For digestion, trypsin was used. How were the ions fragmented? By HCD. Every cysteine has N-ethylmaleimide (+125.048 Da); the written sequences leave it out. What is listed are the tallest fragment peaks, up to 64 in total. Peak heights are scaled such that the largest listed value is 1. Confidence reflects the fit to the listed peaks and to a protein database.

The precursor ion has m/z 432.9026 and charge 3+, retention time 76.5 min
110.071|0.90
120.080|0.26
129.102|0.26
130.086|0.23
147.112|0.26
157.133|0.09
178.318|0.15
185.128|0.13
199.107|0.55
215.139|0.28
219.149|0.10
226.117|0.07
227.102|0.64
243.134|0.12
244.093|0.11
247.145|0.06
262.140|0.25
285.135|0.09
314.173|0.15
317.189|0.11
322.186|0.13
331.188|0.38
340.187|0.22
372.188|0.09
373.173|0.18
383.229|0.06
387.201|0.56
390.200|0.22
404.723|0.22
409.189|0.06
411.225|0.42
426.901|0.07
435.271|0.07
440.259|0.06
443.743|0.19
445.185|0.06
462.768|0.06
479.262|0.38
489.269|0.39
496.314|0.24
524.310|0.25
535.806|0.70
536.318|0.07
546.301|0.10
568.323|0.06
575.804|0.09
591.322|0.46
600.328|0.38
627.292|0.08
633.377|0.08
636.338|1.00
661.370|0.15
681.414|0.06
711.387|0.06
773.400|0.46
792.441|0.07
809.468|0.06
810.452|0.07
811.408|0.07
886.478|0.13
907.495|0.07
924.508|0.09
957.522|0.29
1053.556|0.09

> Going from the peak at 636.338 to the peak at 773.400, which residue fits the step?
The gap is 137.062, which matches histidine (H), residue mass 137.059.

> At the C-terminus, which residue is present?
It is lysine (K).

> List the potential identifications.
PEIALHFVQDK
Confidence in the match: very strong
Alternatives: none in contention

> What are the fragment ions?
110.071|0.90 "imm H"
120.080|0.26 "imm F"
129.102|0.26 "y1-H2O"
130.086|0.23 "y1-NH3"
147.112|0.26 "y1"
157.133|0.09 "IA-CO internal"
178.318|0.15 "?"
185.128|0.13 "IA internal"
199.107|0.55 "a2"
215.139|0.28 "EI-CO internal"
219.149|0.10 "FV-CO internal"
226.117|0.07 "?"
227.102|0.64 "b2"
243.134|0.12 "EI internal"
244.093|0.11 "QD internal"
247.145|0.06 "FV internal"
262.140|0.25 "y2"
285.135|0.09 "HF internal"
314.173|0.15 "EIA internal"
317.189|0.11 "?"
322.186|0.13 "b6-H2O(2+)"
331.188|0.38 "b6(2+)"
340.187|0.22 "b3"
372.188|0.09 "y3-H2O"
373.173|0.18 "y3-NH3"
383.229|0.06 "a4"
387.201|0.56 "y6(2+)"
390.200|0.22 "y3"
404.723|0.22 "b7(2+)"
409.189|0.06 "?"
411.225|0.42 "b4"
426.901|0.07 "precursor-H2O(3+)"
435.271|0.07 "IALH internal"
440.259|0.06 "?"
443.743|0.19 "y7(2+)"
445.185|0.06 "?"
462.768|0.06 "?"
479.262|0.38 "y8(2+)"
489.269|0.39 "y4"
496.314|0.24 "a5"
524.310|0.25 "b5"
535.806|0.70 "y9(2+)"
536.318|0.07 "?"
546.301|0.10 "?"
568.323|0.06 "?"
575.804|0.09 "b10(2+)"
591.322|0.46 "y10-H2O(2+)"
600.328|0.38 "y10(2+)"
627.292|0.08 "?"
633.377|0.08 "a6"
636.338|1.00 "y5"
661.370|0.15 "b6"
681.414|0.06 "?"
711.387|0.06 "?"
773.400|0.46 "y6"
792.441|0.07 "?"
809.468|0.06 "?"
810.452|0.07 "?"
811.408|0.07 "?"
886.478|0.13 "y7"
907.495|0.07 "b8"
924.508|0.09 "?"
957.522|0.29 "y8"
1053.556|0.09 "?"

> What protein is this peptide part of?
Coatomer subunit alpha (RHTO0S_13e04566g, A0A061BGH0, Rhodotorula toruloides), residues 644 to 654; number of other genes with the same peptide: 2.